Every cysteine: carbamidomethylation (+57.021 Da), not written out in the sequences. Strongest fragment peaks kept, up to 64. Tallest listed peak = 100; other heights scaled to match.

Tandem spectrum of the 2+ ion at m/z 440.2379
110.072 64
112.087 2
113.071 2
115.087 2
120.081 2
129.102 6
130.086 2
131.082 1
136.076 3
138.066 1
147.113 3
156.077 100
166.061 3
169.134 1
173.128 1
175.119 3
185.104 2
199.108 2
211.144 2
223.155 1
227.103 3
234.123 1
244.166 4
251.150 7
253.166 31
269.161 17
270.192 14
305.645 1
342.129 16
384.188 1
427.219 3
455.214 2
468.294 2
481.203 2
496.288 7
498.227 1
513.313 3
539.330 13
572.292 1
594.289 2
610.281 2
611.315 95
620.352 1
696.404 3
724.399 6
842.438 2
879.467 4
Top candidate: LRPEDIH (good, 90%)
Formula: C38H62N12O12; Precursor error: +0.3 ppm; Intensity explained: 86%; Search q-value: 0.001
Ion assignments: 110.072 imm(H); 112.087 imm(R-NH3); 138.066 y1-H2O; 156.077 y1; 199.108 int(PE-CO); 227.103 int(PE); 251.150 y2-H2O; 253.166 b2-NH3; 269.161 y2; 270.192 b2; 305.645 y5++; 342.129 int(PED); 384.188 y3; 455.214 int(PEDI); 468.294 a4; 496.288 b4; 498.227 int(RPED); 594.289 b5-NH3; 610.281 y5; 611.315 b5; 696.404 a6; 724.399 b6; 879.467 precursor

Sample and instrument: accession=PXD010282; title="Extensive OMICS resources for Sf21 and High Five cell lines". Organisms in this study: Spodoptera frugiperda and Trichoplusia ni. Conditions of this sample: strain: Sf21; material: cells; extract: tryptic peptides, high pH reversed-phase prefractionated; method: MaxQuant Andromeda peak list, HCD FTMS. The proteins were cleaved with trypsin. Multiply charged fragments may be listed at their singly charged m/z, since the data were charge-deconvoluted.